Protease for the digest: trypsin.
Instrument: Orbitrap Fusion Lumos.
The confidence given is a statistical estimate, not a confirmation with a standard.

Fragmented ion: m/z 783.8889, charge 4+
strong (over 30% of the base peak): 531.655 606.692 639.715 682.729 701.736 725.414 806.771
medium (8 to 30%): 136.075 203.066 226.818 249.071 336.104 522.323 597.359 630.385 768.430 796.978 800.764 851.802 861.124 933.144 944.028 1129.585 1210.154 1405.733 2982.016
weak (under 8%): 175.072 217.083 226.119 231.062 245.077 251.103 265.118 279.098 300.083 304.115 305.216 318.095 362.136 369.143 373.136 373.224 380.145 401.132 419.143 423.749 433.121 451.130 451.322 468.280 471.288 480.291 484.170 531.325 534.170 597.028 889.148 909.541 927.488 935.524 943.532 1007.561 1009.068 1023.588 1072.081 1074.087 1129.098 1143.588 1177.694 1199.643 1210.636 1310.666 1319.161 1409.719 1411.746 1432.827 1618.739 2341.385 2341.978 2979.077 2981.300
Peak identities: 136.075 (Y immonium); 175.072 (int. DS-CO); 203.066 (int. DS); 217.083 (int. TD); 226.119 (int. PQ); 231.062 (y2-H2O); 245.077 (int. ED); 249.071 (y2); 251.103 (int. DY-CO); 265.118 (int. YT); 279.098 (int. DY); 304.115 (int. TDS); 305.216 (tag ion); 318.095 (y3-H2O); 336.104 (y3); 362.136 (int. DYT-H2O); 373.136 (int. GAED); 373.224 (b3 2+); 380.145 (int. DYT); 419.143 (int. TDSD); 423.749 (b4 2+); 433.121 (y4-H2O); 451.130 (y4); 471.288 (b5-H2O 2+); 480.291 (b5 2+); 531.655 (b9 3+); 534.170 (y5-H2O); 606.692 (b11 3+); 639.715 (b12 3+); 682.729 (b13 3+); 701.736 (b14 3+); 725.414 (b15 3+); 768.430 (b16 3+); 796.978 (b9 2+); 806.771 (b17 3+); 861.124 (b18 3+); 909.541 (b11 2+); 933.144 (b20 3+); 1023.588 (b13 2+)
Peptide matches:
#1 (+304.21)-RFHTLSGGK(+304.21)PQVEGAEDYTDSDD (confidence 0.99)
Precursor mass error: -0.9 ppm
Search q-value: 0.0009
Observed mass: 3131.526 Da
Residues whose order the peaks leave open: R1-H3, S6-K9, P10-Q11